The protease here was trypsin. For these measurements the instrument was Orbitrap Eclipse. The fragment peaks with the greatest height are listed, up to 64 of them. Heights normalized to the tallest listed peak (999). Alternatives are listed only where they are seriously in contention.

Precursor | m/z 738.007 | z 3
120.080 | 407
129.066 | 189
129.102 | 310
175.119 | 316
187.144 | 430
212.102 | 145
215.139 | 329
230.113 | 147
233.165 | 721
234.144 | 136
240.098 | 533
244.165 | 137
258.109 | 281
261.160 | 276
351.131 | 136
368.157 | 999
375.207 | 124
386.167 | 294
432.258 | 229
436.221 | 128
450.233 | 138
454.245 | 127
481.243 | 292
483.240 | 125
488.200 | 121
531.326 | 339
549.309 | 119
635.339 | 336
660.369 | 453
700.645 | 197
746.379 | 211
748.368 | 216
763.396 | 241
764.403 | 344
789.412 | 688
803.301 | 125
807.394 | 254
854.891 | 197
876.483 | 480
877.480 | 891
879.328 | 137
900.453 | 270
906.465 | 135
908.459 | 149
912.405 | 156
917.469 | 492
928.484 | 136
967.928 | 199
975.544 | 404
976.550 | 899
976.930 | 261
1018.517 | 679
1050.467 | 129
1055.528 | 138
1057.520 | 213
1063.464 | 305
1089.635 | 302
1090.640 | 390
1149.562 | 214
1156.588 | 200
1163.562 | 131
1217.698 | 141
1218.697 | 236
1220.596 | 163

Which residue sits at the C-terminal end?
Arginine [R].

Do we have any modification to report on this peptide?
No, nothing to report.

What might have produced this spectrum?
LFEDKDEDAMTQEEVKER
Reliability: high

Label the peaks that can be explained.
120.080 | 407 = Imm-F
129.066 | 189 = none
129.102 | 310 = none
175.119 | 316 = y1
187.144 | 430 = none
212.102 | 145 = none
215.139 | 329 = none
230.113 | 147 = none
233.165 | 721 = a2
234.144 | 136 = none
240.098 | 533 = none
244.165 | 137 = none
258.109 | 281 = none
261.160 | 276 = b2
351.131 | 136 = none
368.157 | 999 = none
375.207 | 124 = none
386.167 | 294 = none
432.258 | 229 = y3
436.221 | 128 = none
450.233 | 138 = y7-H2O++
454.245 | 127 = none
481.243 | 292 = none
483.240 | 125 = none
488.200 | 121 = b8-NH3++
531.326 | 339 = y4
549.309 | 119 = none
635.339 | 336 = none
660.369 | 453 = y5
700.645 | 197 = none
746.379 | 211 = none
748.368 | 216 = none
763.396 | 241 = none
764.403 | 344 = none
789.412 | 688 = y6
803.301 | 125 = none
807.394 | 254 = none
854.891 | 197 = none
876.483 | 480 = none
877.480 | 891 = none
879.328 | 137 = none
900.453 | 270 = y7-NH3
906.465 | 135 = none
908.459 | 149 = none
912.405 | 156 = none
917.469 | 492 = y7
928.484 | 136 = none
967.928 | 199 = y16-NH3++
975.544 | 404 = none
976.550 | 899 = none
976.930 | 261 = none
1018.517 | 679 = y8
1050.467 | 129 = none
1055.528 | 138 = none
1057.520 | 213 = none
1063.464 | 305 = b9
1089.635 | 302 = none
1090.640 | 390 = none
1149.562 | 214 = y9
1156.588 | 200 = none
1163.562 | 131 = none
1217.698 | 141 = none
1218.697 | 236 = none
1220.596 | 163 = y10

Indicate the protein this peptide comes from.
U2 small nuclear ribonucleoprotein family protein, putative (TGME49_205010, S8F8W2), residues 559 to 576.

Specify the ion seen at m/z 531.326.
For m/z 531.326, the assignment is y4: the last 4 residues (VKER), charge 1+.

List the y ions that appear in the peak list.
y1, y3, y4, y5, y6, y7, y8, y9 and y10.